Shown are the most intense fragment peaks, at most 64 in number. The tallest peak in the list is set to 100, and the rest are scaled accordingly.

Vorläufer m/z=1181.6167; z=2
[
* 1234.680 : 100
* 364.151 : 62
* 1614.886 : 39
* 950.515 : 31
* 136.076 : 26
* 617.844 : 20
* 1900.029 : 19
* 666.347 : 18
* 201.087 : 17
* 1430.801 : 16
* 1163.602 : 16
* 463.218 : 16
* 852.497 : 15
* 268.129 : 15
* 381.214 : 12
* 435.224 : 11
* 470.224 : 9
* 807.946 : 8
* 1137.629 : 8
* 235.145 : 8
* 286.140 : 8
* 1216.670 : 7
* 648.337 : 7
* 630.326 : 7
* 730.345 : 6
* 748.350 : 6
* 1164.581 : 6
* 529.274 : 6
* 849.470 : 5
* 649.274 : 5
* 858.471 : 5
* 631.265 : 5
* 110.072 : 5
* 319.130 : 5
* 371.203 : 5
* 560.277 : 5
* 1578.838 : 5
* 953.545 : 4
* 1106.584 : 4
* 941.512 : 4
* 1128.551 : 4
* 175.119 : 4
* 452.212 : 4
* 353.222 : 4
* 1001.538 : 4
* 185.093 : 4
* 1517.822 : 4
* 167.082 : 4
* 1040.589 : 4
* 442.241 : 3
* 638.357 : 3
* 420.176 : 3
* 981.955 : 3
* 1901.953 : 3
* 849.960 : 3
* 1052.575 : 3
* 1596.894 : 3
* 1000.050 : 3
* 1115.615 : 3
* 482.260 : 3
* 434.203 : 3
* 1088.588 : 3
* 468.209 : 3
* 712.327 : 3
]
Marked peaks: y3+ at 371.203, y4+ at 442.241, y5+ at 529.274, y8+ at 852.497, y9+ at 953.545, y11+ at 1137.629, y12+ at 1234.680, y12++ at 617.844, y14+ at 1430.801, y15+ at 1517.822, y16+ at 1614.886, y16++ at 807.946, y17++ at 858.471, y19+ at 1900.029, y19++ at 950.515, y20++ at 1000.050, b2+ at 201.087, b3+ at 364.151, b4+ at 463.218, b5+ at 560.277, b7+ at 748.350, b11+ at 1128.551, y12-H2O+ at 1216.670, y17-H2O++ at 849.470, y17-NH3++ at 849.960, y19-H2O++ at 941.512, b7-H2O+ at 730.345, a4+ at 435.224, internal PS-H2O at 167.082, internal PS at 185.093, internal PST-H2O at 268.129, internal PST at 286.140, internal PSPV at 381.214, internal PSTPS at 470.224, imm H at 110.072, imm Y at 136.076
Hits:
* AEYVPSTPSPVPPSTPLLSAHSK: confident
Mods: none
Formula: C107H168N26O34
Monoisotopic mass: 2361.2216 Da
Mass error: -1.2 ppm
Explained intensity: 78%
Backbone bonds with an ion: 15 of 22
Species: Homo sapiens
Measured neutral mass: 2361.219 Da
Residues the ladder does not order: A1-E2, P10-V11, P13-S14, P16-L18, H21-K23

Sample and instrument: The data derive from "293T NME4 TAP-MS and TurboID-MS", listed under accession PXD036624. Species sampled: Homo sapiens. The sample: strain: HEK293T; material: cells; treatment: bait: NME4. The digesting enzyme was trypsin. Setup: Q Exactive HF, HCD.